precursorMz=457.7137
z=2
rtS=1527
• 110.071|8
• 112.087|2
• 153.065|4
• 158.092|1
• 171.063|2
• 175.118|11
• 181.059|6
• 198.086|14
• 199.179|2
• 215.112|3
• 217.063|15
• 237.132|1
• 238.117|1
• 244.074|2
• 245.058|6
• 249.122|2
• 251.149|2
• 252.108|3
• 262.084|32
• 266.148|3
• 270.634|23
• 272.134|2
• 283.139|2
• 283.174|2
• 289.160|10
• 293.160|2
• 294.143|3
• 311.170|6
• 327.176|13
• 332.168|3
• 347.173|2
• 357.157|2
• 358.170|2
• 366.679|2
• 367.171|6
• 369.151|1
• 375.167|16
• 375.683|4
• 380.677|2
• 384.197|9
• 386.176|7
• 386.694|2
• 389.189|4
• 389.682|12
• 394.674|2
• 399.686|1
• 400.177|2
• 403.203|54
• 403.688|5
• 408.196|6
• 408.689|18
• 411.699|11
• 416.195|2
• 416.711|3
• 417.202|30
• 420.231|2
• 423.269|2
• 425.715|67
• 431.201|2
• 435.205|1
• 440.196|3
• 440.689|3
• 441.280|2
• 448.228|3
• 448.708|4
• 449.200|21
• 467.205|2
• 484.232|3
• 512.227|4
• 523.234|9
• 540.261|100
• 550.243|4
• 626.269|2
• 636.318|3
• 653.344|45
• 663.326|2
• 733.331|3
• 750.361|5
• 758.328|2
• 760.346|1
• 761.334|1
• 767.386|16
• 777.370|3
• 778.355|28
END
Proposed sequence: M[Oxidation]NLHNNR
Estimated confidence: 99%
Elemental formula: C35H59N15O12S; Calculated monoisotopic mass: 913.4188 Da; Mass error: -6.5 ppm; Bond coverage: 6 of 6; Measured neutral mass: 913.413 Da; Stretches of unproven order: none
Assignments: 540.26 = y4 | 425.72 = precursor-CH4SO++ | 403.20 = y3 | 653.34 = y5 | 262.08 = b2 | 270.63 = y4++ | 449.20 = precursor-NH3++ | 375.17 = b3 | 767.39 = y6 | 198.09 = b2-CH4SO | 327.18 = y5++ | 175.12 = y1 | 289.16 = y2 | 384.20 = y6++ | 523.23 = y4-NH3 | 110.07 = imm H | 386.18 = y3-NH3 | 311.17 = b3-CH4SO | 245.06 = b2-NH3 | 750.36 = y6-NH3 | 375.68 = y6-NH3++ | 448.71 = precursor-H2O++ | 512.23 = b4 | 636.32 = y5-NH3 | 484.23 = a4 | 252.11 = internal HN | 448.23 = b4-CH4SO | 626.27 = b5 | 251.15 = internal LH | 272.13 = y2-NH3 | 112.09 = imm R-NH3 | 244.07 = b2-H2O | 347.17 = a3 | 357.16 = b3-H2O | 158.09 = y1-NH3

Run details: Taxonomy: Homo sapiens. The peptide ions were fragmented by HCD.